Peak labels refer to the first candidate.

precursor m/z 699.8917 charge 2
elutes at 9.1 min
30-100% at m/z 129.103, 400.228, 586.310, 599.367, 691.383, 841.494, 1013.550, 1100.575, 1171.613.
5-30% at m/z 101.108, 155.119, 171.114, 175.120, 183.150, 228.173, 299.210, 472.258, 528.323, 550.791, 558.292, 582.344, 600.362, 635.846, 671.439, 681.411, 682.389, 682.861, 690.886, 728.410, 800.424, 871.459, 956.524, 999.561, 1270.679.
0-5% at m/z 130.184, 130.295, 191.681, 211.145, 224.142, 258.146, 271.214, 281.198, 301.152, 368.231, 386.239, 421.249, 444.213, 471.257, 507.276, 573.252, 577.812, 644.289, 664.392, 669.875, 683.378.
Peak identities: [(101.108, "a(1)"), (171.114, "internal VA"), (175.120, "y(1)"), (211.145, "b(2)-NH3"), (228.173, "b(2)"), (258.146, "internal VAS"), (271.214, "a(3)"), (281.198, "b(3)-H2O"), (299.210, "b(3)"), (368.231, "b(4)-H2O"), (386.239, "b(4)"), (400.228, "y(4)"), (421.249, "y(8)^2"), (507.276, "y(10)^2"), (528.323, "y(5)"), (550.791, "y(11)^2"), (558.292, "b(6)"), (582.344, "y(6)-NH3"), (586.310, "y(12)^2"), (599.367, "y(6)"), (635.846, "y(13)^2"), (690.886, "precursor-H2O^2"), (691.383, "precursor-NH3^2"), (728.410, "y(7)"), (800.424, "b(8)"), (841.494, "y(8)"), (871.459, "b(9)"), (956.524, "y(9)"), (999.561, "b(10)"), (1013.550, "y(10)"), (1100.575, "y(11)"), (1171.613, "y(12)"), (1270.679, "y(13)")]
Top hit: KVASGDLEAKPAGR
Confidence: confident
Calculated mass: 1397.7627 Da
Share of listed intensity explained: 75%
Backbone bonds with an ion: 11 of 13
Protein: Methyl-accepting chemotaxis protein (C3Y92_13485, A0A4P6HPY8)
Residues whose order the peaks leave open: P11-G13

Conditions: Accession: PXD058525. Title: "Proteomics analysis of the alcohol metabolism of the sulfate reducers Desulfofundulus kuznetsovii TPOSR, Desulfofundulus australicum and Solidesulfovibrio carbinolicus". Sample details: material: cells; genotype: wild type; treatment: electron donor: methanol; dose: 20 mM; medium: sulfate basal medium with cobalt and vitamin B12; time: mid-exponential phase. The protein sample was treated with trypsin for digestion. Instrument = Orbitrap Exploris 480; fragmentation = HCD.